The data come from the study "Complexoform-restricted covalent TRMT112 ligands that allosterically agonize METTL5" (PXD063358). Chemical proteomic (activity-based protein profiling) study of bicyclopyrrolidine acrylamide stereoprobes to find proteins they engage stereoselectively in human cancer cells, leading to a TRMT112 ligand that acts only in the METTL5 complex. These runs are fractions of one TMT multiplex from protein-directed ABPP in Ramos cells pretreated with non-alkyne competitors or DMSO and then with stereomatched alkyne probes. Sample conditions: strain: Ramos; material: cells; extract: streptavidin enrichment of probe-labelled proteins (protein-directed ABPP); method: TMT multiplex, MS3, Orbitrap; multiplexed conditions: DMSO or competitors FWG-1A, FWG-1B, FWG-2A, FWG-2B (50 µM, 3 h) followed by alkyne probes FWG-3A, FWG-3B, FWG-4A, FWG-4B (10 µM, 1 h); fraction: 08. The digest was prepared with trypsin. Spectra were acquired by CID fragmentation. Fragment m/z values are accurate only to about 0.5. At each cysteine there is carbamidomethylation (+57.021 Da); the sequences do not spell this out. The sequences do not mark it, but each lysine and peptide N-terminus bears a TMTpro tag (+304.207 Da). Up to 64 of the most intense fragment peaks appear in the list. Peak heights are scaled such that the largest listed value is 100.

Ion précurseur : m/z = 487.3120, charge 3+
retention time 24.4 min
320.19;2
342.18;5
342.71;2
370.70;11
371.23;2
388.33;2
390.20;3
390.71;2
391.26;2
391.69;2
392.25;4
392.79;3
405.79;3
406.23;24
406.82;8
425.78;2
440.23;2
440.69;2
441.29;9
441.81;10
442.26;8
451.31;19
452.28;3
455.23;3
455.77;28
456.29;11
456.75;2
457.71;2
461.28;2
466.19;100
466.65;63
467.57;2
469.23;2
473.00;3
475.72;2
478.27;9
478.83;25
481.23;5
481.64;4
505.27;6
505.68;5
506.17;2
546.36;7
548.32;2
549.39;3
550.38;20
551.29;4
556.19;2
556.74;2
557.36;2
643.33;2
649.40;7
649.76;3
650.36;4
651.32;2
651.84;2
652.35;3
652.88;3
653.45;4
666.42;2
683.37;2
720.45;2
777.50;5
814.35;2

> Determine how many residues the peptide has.
The peptide is 9 residues long.

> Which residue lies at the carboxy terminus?
K, lysine.

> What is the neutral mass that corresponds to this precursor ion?
The calculation (m/z − 1.00728) × 3 returns 1458.914 Da.

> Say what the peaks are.
  451.31 y1
  550.38 y2
  649.40 y3
  720.45 y4
  777.50 y5
  546.36 b3
  342.18 b4 2+
  370.70 b5 2+
  406.23 b6 2+
  455.77 b7 2+
  505.27 b8 2+
  452.28 y1 isotope
  551.29 y2 isotope

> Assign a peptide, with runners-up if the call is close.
{"GIAHGAVVK": "99%"}

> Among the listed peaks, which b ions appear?
b3, b4, b5, b6, b7 and b8.

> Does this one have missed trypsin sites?
No.

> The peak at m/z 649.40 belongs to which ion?
Ion y3 is the peak at m/z 649.40: the last 3 residues (VVK), charge 1+.